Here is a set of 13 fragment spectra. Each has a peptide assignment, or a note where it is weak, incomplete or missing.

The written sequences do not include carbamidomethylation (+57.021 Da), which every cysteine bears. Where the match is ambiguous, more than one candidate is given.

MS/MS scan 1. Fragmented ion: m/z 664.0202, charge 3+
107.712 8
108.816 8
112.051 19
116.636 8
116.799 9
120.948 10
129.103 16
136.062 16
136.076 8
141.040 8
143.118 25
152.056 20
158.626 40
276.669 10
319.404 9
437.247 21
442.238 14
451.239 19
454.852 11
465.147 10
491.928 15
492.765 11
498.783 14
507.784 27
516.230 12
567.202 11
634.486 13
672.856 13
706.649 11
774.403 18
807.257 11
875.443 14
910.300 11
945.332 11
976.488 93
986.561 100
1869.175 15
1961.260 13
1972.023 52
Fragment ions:
774.403	y6
875.443	y7
976.488	y8
451.239	b8²⁺
507.784	b9²⁺
672.856	b12²⁺
129.103	y1-H2O
442.238	b8-H2O²⁺
498.783	b9-H2O²⁺
Assignment: SGTRKEELLTTQEELQK
Estimated confidence: 90%

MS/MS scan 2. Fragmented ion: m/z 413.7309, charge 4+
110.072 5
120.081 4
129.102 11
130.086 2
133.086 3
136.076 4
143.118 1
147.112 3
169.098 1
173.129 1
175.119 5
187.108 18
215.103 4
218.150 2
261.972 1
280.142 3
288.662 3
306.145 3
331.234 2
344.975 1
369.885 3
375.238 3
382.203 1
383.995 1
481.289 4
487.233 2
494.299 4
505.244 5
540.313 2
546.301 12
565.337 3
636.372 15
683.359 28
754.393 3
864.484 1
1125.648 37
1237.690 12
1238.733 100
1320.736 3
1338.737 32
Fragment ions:
147.112	y1
540.313	y11²⁺
1237.690	y13
1338.737	y14
215.103	b2
129.102	y1-H2O
130.086	y1-NH3
1320.736	y14-H2O
187.108	a2
120.081	F immonium
Assignment: VDVTGTSKGKGFAGTVK
Estimated confidence: 90%

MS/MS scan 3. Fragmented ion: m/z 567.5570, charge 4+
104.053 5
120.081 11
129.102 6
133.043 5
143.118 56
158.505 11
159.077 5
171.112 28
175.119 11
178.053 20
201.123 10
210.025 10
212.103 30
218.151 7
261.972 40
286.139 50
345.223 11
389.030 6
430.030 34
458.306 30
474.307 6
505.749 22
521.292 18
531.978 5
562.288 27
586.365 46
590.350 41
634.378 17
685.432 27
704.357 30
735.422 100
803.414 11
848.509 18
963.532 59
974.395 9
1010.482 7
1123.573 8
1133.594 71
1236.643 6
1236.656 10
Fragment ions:
218.151	y2
590.350	y6
1010.482	b10
505.749	b10²⁺
1123.573	b11
562.288	b11²⁺
1236.656	b12
129.102	y1-H2O
201.123	y2-NH3
104.053	M immonium
Assignment: AHVKGESTEALLPNMVATSLAK
Estimated confidence: 60%

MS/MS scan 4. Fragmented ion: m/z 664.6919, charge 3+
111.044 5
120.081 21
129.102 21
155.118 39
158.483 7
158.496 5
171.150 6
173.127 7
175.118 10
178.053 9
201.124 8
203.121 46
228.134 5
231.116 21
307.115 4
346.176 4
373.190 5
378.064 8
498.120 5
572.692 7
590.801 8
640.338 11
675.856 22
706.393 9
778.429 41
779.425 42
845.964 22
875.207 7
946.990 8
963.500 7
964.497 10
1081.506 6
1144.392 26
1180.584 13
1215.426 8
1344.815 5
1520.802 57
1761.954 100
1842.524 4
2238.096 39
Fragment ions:
175.118	y1
1180.584	y11
590.801	y11²⁺
640.338	y12²⁺
675.856	y13²⁺
1520.802	y15
845.964	y17²⁺
1761.954	y18
946.990	y19²⁺
231.116	b2
373.190	y3-H2O
203.121	a2
228.134	int GLG
Assignment: VMAGLGIAVVSTSKGVMTDR
Estimated confidence: 90%

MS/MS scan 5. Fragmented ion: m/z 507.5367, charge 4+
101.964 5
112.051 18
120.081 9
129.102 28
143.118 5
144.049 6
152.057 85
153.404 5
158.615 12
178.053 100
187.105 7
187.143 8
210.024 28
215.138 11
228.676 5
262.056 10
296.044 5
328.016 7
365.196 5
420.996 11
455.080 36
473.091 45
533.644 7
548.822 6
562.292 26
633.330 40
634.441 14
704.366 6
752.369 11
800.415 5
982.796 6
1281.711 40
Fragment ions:
562.292	y6
633.330	y7
548.822	b11²⁺
1281.711	b13
365.196	y8-NH3²⁺
120.081	b3-H2O²⁺
Assignment: KAGEGAKVIELQGIAGTSAAR
Estimated confidence: 60%

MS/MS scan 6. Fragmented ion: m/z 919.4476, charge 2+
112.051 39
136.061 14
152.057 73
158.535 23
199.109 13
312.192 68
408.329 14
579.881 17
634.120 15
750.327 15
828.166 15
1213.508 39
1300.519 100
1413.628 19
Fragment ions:
1213.508	y11
1413.628	y13
199.109	b2
312.192	b3
Assignment: TPLIISGPAEDSSEMYK
Estimated confidence: 90%

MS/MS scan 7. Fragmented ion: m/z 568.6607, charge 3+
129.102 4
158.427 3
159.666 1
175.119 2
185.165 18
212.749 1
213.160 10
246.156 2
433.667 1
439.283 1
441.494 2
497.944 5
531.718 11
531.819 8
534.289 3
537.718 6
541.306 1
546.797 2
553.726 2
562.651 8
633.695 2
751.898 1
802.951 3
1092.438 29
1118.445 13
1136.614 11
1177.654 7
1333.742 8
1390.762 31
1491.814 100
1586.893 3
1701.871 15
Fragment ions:
175.119	y1
531.819	y9²⁺
1177.654	y10
1333.742	y12
1390.762	y13
1491.814	y14
497.944	y14³⁺
802.951	y15²⁺
213.160	b2
1586.893	y15-H2O
185.165	a2
562.651	precursor-H2O³⁺
Assignment: VLTGGVDANALHRPKR
Estimated confidence: 99%

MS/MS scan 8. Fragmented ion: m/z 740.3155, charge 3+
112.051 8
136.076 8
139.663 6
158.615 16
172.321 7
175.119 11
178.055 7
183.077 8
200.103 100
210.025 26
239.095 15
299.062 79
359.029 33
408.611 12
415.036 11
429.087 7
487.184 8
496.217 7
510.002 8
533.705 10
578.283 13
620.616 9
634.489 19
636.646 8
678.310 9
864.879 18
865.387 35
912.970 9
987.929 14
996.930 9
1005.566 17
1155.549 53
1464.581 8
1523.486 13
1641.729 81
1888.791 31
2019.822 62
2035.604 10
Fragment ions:
175.119	y1
1155.549	y10
578.283	y10²⁺
1641.729	y14
864.879	y15²⁺
1888.791	y16
2019.822	y17
200.103	b2
183.077	b2-NH3
487.184	int PEEM
865.387	y15²⁺ iso1
Assignment: AQMCSPEEMPHDVVTMNSR
Estimated confidence: 90%

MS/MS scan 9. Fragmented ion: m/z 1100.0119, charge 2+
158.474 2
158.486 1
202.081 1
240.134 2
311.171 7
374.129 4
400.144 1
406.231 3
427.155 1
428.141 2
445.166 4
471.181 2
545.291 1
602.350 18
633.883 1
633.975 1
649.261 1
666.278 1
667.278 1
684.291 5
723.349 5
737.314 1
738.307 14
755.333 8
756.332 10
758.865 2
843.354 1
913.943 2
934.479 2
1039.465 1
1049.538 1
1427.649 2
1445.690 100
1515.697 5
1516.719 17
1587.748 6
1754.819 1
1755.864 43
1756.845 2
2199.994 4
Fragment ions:
406.231	y4
602.350	y6
202.081	b2
374.129	b4
445.166	b5
684.291	b8
755.333	b9
1427.649	y14-NH3
427.155	b5-H2O
428.141	b5-NH3
666.278	b8-H2O
737.314	b9-H2O
738.307	b9-NH3
240.134	int APA
311.171	int APAA
Assignment: NSGDAPAAAPGNNETTEPVGTTK
Estimated confidence: 90%

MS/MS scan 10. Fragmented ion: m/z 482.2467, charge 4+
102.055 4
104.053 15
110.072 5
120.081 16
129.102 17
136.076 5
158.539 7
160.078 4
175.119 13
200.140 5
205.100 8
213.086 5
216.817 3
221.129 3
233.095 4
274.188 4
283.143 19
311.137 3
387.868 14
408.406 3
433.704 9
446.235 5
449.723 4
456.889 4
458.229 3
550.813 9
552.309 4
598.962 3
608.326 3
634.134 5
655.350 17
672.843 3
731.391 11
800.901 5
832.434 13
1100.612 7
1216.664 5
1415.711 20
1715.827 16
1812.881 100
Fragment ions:
175.119	y1
446.235	y4
1100.612	y10
550.813	y10²⁺
608.326	y11²⁺
672.843	y12²⁺
1415.711	y13
800.901	y15²⁺
1715.827	y16
1812.881	y17
200.140	int KA
213.086	int PD
102.055	E immonium
Assignment: IPDGQAEDARKAIDAAER
Estimated confidence: 99%

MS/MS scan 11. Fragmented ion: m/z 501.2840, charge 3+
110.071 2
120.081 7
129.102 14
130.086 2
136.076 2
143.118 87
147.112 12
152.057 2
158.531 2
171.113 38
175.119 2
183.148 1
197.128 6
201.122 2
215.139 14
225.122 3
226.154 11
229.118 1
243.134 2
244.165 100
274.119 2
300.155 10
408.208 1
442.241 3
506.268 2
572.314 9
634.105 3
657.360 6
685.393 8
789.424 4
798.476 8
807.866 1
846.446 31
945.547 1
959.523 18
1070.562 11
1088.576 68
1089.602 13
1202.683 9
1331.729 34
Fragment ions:
147.112	y1
244.165	y2
572.314	y5
685.393	y6
798.476	y7
945.547	y8
1089.602	y10
1202.683	y11
1331.729	y12
171.113	b2
300.155	b3
129.102	y1-H2O
130.086	y1-NH3
226.154	y2-H2O
657.360	y12-H2O²⁺
143.118	a2
201.122	int VE-CO
215.139	int EI-CO
225.122	int EI-H2O
229.118	int VE
243.134	int EI
442.241	int LGRD
120.081	F immonium
Assignment: AVEIGSFLLGRDPK
Estimated confidence: 99%

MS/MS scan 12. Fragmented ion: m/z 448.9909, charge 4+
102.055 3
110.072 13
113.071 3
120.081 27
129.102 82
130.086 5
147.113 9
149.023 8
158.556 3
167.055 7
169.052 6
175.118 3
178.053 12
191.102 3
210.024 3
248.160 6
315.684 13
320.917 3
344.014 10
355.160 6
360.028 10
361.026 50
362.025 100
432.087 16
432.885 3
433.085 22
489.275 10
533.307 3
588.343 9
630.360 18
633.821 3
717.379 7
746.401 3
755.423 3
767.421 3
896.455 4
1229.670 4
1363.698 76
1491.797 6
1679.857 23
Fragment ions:
147.113	y1
248.160	y2
533.307	y4
630.360	y5
315.684	y5²⁺
767.421	y6
896.455	y7
633.821	y11²⁺
1363.698	y12
1491.797	y13
746.401	y13²⁺
1679.857	y15
129.102	y1-H2O
130.086	y1-NH3
355.160	int PGEA
102.055	E immonium
110.072	H immonium
Assignment: LGMKPGEAIEHPWVTK
Estimated confidence: 99%

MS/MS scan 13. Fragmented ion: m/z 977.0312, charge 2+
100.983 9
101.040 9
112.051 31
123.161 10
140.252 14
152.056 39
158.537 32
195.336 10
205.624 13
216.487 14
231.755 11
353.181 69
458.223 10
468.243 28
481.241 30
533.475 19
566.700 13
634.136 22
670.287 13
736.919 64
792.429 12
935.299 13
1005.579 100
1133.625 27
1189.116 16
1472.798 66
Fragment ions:
1005.579	y10
1133.625	y11
1472.798	y14
736.919	y14²⁺
353.181	b3
481.241	b4
792.429	y15-NH3²⁺
468.243	int QPEI
Assignment: [Gln->pyro-Glu]-QLQQPEIQPNAAHLALAK
Estimated confidence: 60%

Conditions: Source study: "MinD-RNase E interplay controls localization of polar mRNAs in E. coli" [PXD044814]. The sample was obtained from Escherichia coli. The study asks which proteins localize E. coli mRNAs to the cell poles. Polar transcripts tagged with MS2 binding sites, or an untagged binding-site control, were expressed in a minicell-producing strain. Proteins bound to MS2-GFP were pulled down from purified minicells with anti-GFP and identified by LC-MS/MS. Protein cleavage by trypsin. Mass spectrometer: Q Exactive Plus. Fragments with a clear isotope pattern were recalculated as singly charged ions.